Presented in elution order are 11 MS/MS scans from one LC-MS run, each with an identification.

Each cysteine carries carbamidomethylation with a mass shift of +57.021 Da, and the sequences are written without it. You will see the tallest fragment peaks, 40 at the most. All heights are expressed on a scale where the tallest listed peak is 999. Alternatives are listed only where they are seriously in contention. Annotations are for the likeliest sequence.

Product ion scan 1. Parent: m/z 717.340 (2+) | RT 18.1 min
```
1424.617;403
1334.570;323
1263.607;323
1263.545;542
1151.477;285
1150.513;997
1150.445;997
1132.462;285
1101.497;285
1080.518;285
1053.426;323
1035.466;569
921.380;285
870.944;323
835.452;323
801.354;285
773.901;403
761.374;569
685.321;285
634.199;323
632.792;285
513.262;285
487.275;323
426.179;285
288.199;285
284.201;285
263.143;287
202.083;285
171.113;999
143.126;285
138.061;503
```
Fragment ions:
y2: 288.199
y6: 761.374
y7: 921.380
y8: 1035.466
y9: 1150.513
y10: 1263.545
y11: 1334.570
b2: 171.113
b3: 284.201
b5: 513.262
b7: 801.354
y9-H2O: 1132.462
Sequence: VAIDNCQESELR [99%]
Calculated mass: 1432.6616 Da
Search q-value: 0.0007

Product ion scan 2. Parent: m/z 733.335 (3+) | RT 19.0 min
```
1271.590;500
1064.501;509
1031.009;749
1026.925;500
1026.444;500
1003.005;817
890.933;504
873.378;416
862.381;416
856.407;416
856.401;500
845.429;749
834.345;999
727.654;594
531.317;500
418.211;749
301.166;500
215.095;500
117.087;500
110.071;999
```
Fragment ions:
y5: 531.317
y8: 845.429
y11: 1271.590
y19++: 1031.009
b8: 856.401
b15++: 834.345
b19++: 1026.444
prec-NH3+++: 727.654
Imm-H: 110.071
Sequence: HGEANIAYAECHDQALVGDK [90%]
Calculated mass: 2196.9858 Da
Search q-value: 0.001

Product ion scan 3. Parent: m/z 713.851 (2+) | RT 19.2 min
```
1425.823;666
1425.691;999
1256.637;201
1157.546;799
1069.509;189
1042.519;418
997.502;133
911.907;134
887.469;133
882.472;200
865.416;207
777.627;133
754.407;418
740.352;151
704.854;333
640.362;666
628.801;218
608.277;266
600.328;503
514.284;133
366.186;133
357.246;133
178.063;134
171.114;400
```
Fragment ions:
y3: 357.246
y6: 640.362
y7: 754.407
y8: 882.472
y9: 1042.519
y10: 1157.546
y11: 1256.637
y11++: 628.801
b2: 171.114
y8-NH3: 865.416
prec-H2O++: 704.854
Sequence: VAVDCQNPADLPK [99%]
Calculated mass: 1425.6922 Da
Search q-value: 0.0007
Taxon: Opisthorchis viverrini

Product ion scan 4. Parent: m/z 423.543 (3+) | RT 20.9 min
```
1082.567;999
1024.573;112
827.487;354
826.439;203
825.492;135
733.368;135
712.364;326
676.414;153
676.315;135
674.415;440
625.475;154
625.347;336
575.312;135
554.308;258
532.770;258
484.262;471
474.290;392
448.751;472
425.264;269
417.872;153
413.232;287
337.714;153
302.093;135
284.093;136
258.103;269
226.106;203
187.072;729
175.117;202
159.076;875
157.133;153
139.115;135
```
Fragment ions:
y1: 175.117
y3: 425.264
y4: 554.308
y5: 625.347
y6: 712.364
y7++: 413.232
y8++: 448.751
y9++: 484.262
y10: 1082.567
b2: 187.072
b3: 302.093
y10-H2O++: 532.770
b3-H2O: 284.093
a2: 159.076
prec-NH3+++: 417.872
Sequence: DADAALSAELHR [99%]
Calculated mass: 1267.6157 Da
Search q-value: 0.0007
Taxon: Opisthorchis viverrini

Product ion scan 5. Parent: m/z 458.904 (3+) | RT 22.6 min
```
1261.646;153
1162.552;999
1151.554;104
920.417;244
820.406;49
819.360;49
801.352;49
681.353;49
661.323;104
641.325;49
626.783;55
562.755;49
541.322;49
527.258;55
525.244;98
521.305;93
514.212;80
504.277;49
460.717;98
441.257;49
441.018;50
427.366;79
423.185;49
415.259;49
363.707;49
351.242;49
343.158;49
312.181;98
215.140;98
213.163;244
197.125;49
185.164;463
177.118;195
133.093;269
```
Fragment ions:
y2: 312.181
y5: 661.323
y7: 819.360
y8: 920.417
y8++: 460.717
y9++: 525.244
y10: 1162.552
y11: 1261.646
b2: 213.163
y7-H2O: 801.352
a2: 185.164
Sequence: IVLETSAFSDHR [99%]
Calculated mass: 1373.6939 Da
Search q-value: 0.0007

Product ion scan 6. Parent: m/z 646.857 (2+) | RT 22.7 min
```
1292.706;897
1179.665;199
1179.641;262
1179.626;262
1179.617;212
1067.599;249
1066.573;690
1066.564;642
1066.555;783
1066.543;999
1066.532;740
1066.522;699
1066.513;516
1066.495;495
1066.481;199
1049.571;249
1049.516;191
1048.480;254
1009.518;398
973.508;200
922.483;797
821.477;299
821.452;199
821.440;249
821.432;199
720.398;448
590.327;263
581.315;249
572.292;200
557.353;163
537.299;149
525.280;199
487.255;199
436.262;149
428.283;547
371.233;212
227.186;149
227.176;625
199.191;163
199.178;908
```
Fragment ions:
y4: 428.283
y6: 720.398
y7: 821.440
y8: 922.483
y9: 1009.518
y10: 1066.543
y11: 1179.626
y11++: 590.327
b2: 227.176
b4: 371.233
y10-NH3: 1049.516
y11-H2O++: 581.315
a2: 199.178
prec: 1292.706
Sequence: ILGSTTYEPAIK [99%]
Calculated mass: 1291.7024 Da
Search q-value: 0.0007
Taxon: Opisthorchis viverrini

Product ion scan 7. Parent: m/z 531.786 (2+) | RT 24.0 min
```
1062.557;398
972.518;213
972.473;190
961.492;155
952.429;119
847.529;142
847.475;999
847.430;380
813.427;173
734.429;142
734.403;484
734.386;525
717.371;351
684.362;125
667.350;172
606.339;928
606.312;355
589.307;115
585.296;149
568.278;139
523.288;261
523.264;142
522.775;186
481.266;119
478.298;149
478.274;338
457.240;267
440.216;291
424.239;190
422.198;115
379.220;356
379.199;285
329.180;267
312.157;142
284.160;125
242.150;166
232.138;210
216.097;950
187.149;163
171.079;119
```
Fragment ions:
y2: 232.138
y3: 379.199
y4: 478.274
y5: 606.339
y6: 734.403
y7: 847.475
y7++: 424.239
y8: 961.492
y8++: 481.266
b2: 216.097
b3: 329.180
b4: 457.240
b5: 585.296
b6: 684.362
y5-NH3: 589.307
y6-NH3: 717.371
b3-NH3: 312.157
b4-NH3: 440.216
b5-NH3: 568.278
b6-NH3: 667.350
b7-H2O: 813.427
prec-H2O++: 522.775
prec-NH3++: 523.264
prec: 1062.557
internal LQ: 242.150
Sequence: TNLQQVFGR [99%]
Calculated mass: 1061.5618 Da
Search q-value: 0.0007
Taxon: Opisthorchis viverrini

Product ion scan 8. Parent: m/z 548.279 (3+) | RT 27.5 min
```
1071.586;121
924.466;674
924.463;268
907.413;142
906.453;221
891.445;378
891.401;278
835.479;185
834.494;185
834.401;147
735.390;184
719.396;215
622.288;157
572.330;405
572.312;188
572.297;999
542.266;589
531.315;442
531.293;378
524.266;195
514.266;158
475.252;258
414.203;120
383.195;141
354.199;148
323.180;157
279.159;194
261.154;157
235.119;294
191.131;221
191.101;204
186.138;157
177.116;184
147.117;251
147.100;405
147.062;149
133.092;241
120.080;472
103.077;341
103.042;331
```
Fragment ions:
y1: 147.117
y2: 261.154
y4: 475.252
y5: 572.297
y6: 719.396
y7: 834.401
y8: 891.401
b4: 542.266
b8: 924.463
b4-H2O: 524.266
b5-NH3: 622.288
b6-NH3: 735.390
b8-H2O: 906.453
b8-NH3: 907.413
internal PLGD: 383.195
Imm-F: 120.080
Sequence: QYHIPLGDFPDVNK [99%]
Calculated mass: 1641.8151 Da
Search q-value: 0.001
Taxon: Opisthorchis viverrini

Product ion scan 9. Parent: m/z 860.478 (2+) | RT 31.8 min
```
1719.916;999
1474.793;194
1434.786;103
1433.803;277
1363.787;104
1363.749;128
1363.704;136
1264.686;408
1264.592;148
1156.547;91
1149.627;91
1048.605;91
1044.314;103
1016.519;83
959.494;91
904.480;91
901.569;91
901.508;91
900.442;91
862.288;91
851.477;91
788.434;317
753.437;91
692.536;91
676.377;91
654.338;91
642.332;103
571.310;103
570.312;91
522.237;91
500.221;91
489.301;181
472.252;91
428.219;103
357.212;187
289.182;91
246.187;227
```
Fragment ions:
y2: 246.187
y4: 489.301
y7: 788.434
y9: 1048.605
y10: 1149.627
y11: 1264.686
y12: 1363.749
y13: 1434.786
y14++: 753.437
b4: 357.212
b6: 571.310
b14: 1474.793
b7-H2O: 654.338
prec-H2O++: 851.477
Sequence: LTAAVDTFLALDKDVK [99%]
Calculated mass: 1718.9455 Da
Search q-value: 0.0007

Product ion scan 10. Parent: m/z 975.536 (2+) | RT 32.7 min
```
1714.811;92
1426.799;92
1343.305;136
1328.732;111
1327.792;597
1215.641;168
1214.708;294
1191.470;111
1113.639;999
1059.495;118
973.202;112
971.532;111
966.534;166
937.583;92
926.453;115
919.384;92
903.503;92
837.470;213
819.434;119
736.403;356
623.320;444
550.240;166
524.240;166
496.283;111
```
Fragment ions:
y8: 903.503
y10: 1113.639
y11: 1214.708
y12: 1327.792
y13: 1426.799
b5: 524.240
b6: 623.320
b7: 736.403
b8: 837.470
b8-H2O: 819.434
prec-H2O++: 966.534
Sequence: SHADLVLTPIAELQSTVR [90%]
Calculated mass: 1949.0582 Da
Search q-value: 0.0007

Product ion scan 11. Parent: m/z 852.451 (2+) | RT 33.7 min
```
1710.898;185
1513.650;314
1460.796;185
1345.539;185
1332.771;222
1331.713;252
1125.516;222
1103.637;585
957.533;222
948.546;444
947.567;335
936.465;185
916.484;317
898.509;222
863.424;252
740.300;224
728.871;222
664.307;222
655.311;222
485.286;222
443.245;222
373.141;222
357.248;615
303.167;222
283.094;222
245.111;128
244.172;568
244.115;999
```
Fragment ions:
y2: 244.172
y3: 357.248
y8: 947.567
y10: 1103.637
y12: 1331.713
b2: 244.115
b3: 373.141
b13: 1460.796
Sequence: GWELDGVVVQTYIPK [90%]
Calculated mass: 1702.8930 Da
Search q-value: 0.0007

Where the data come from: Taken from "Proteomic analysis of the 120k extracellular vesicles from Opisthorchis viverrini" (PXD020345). Species: Opisthorchis viverrini. The study characterises the proteome of purified 120k extracellular vesicles secreted by adult Opisthorchis viverrini liver flukes. The vesicles were split by sequential extraction into surface peptides released by trypsin shaving, intravesicular cargo proteins and membrane proteins. Cargo and membrane proteins were each run on a gel and cut into five slices. Vesicles from adult fluke culture medium purified by ultracentrifugation and an iodixanol gradient; trypsin shaving, sonication cargo release, Triton/SDS membrane solubilisation; in-gel digestion (5 slices); Eksigent nanoLC C18, TripleTOF 6600, positive mode, information-dependent acquisition. Recorded for this sample: material: 120k extracellular vesicles from adult worm excretory/secretory products; medium: RPMI 1640 with 1% glucose; extract: intravesicular cargo proteins (sonication release); fraction: gel slice 2. The protease used was trypsin. MS instrument: TripleTOF 6600.